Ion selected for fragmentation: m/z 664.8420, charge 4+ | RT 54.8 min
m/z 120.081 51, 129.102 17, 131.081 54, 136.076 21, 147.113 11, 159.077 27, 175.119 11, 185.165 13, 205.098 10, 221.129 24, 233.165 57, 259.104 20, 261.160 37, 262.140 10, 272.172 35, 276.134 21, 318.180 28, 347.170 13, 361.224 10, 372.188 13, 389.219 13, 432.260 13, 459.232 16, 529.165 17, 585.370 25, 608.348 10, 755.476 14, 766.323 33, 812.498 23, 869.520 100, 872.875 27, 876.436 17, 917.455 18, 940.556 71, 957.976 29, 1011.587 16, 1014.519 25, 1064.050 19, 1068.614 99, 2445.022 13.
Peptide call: SASGNIVLYDGDRTKEDIISFIDK
Est. probability: 90%
Not ruled out: -
Mods: none
Molecular formula: C116H186N30O41
Calculated monoisotopic mass: 2655.3392 Da
Precursor error: -0.1 ppm
Share of listed intensity explained: 27%
Cleavages seen: 6 of 23
Precursor neutral mass: 2655.339 Da
Order taken from the database: S1-A2, S3-I6, Y9-I22
Fragment matches: 147.113 is y1, 262.140 is y2, 957.976 is y16^2, 1014.519 is y17^2, 1064.050 is y18^2, 159.077 is b2, 129.102 is y1-H2O, 131.081 is a2, 259.104 is internal SGN, 372.188 is internal SGNI, 120.081 is imm. F, 136.076 is imm. Y
Looks chimeric with: IFGAAGGGLTLVPR (2+), giving 175.119 is y1, 261.160 is b2, 272.172 is y2, 318.180 is b3, 389.219 is b4, 585.370 is y5, 755.476 is y7, 812.498 is y8, 869.520 is y9, 940.556 is y10, 1068.614 is y12

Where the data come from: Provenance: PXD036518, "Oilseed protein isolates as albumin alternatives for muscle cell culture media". Recorded for this sample: organism: Brassica napus; material: rapeseed protein isolate; extract: alkaline extraction, acid precipitation, soluble at pH 7.2, ultrafiltration 3 kDa. The protease here was trypsin. Run on Orbitrap Exploris 480, fragmented with HCD.